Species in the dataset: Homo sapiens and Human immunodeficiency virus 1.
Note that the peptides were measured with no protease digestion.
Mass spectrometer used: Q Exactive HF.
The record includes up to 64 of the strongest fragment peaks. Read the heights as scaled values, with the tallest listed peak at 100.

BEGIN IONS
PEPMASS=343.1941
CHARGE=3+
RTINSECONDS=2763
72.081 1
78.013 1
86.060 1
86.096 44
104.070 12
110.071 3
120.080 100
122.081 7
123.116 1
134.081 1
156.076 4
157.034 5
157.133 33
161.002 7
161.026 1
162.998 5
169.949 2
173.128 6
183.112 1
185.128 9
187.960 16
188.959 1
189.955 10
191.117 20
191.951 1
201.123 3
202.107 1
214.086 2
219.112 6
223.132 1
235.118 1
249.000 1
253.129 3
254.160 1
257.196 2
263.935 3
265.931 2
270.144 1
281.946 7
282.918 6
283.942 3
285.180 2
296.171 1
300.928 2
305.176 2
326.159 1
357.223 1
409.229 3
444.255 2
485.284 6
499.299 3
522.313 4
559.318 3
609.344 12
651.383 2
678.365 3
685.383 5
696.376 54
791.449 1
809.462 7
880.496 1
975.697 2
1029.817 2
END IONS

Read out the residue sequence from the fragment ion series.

A precursor at m/z 343.1941 with charge 3+ means a neutral mass of 1026.560 Da.

y ions read from the C-terminal end; the starting point is water plus a proton (19.018):
y1 156.076: +137.058 = H
y2 253.129: +97.053 = P
y3 409.229: +156.100 = R
y4 522.313: +113.084 = L/I
y5 609.344: +87.031 = S
y6 696.376: +87.032 = S
y7 809.462: +113.086 = L/I
y8 880.496: +71.034 = A
Taking the last y ion from MH+ leaves 147.07 = F

The sequence assigned to this spectrum is FAISSIRPH, and its computed mass is 1026.561 Da. The steps do not tell L from I, so the letters chosen there are not shown by the ladders.

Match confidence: near certain
Fragment ions: 86.10 Imm-L/I; 110.07 Imm-H; 120.08 Imm-F; 156.08 y1+; 157.13 int(AI-CO); 173.13 int(IS-CO); 183.11 int(IS-H2O); 185.13 int(AI); 191.12 a2+; 201.12 int(IS); 219.11 b2+; 235.12 y2-H2O+; 253.13 y2+; 254.16 int(RP); 296.17 y5-H2O++; 305.18 y5++; 357.22 int(SIR); 409.23 y3+; 444.26 int(SSIR); 522.31 y4+; 609.34 y5+; 678.37 y6-H2O+; 696.38 y6+; 791.45 y7-H2O+; 809.46 y7+; 880.50 y8+